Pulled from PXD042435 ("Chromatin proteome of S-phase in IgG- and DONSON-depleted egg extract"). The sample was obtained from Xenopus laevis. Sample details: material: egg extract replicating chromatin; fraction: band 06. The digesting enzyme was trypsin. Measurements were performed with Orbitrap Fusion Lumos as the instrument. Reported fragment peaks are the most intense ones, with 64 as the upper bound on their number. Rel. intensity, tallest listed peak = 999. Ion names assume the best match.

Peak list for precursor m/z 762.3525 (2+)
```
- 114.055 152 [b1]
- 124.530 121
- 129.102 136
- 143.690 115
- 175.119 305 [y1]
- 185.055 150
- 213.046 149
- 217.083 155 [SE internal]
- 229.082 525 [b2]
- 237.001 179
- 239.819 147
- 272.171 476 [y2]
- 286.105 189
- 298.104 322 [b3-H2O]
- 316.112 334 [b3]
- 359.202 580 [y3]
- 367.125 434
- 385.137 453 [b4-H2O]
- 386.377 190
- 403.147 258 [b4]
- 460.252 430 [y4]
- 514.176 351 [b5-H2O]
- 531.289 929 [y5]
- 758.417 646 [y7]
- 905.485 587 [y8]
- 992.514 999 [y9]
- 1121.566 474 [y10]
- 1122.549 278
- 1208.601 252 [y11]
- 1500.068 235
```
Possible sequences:
* [Acetyl]-ADSSESFNIATSPR	almost certain
Bond coverage: 12 of 13
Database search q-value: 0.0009
Protein: DNA replication licensing factor mcm2 (mcm2, P55861)
Protein positions: 2-15
Taxon: Xenopus laevis
Neutral mass: 1522.690 Da